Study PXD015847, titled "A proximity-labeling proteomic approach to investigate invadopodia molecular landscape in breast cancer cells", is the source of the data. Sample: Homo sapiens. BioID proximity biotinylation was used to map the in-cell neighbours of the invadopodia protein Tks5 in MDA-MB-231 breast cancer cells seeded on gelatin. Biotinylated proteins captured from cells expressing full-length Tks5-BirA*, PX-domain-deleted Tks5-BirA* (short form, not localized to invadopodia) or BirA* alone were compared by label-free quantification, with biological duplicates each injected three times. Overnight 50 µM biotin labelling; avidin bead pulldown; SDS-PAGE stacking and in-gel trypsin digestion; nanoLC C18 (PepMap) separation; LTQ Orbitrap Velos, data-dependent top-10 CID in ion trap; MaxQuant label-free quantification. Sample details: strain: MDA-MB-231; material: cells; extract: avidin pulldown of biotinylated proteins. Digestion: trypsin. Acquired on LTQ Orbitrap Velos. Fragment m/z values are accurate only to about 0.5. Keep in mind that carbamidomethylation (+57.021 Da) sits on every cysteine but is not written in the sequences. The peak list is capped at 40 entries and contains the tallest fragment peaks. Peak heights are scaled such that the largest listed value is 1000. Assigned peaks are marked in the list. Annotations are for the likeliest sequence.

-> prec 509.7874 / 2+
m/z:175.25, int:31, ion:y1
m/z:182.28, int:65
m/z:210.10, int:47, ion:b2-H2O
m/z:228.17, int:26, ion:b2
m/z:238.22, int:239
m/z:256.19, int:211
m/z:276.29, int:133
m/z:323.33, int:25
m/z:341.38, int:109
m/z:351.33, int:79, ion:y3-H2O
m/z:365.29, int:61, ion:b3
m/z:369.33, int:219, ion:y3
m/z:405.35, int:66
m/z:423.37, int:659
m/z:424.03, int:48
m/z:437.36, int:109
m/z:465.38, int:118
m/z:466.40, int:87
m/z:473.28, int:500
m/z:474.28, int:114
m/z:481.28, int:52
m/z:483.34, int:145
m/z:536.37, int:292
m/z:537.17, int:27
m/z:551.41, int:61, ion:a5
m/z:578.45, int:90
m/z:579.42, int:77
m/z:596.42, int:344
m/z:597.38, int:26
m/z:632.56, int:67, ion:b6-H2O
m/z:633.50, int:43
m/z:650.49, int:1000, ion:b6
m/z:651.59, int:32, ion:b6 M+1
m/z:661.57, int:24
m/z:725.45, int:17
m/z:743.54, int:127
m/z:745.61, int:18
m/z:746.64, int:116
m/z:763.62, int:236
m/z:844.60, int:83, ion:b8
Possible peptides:
* RAHLTAHGR 50%
Observed mass: 1017.560 Da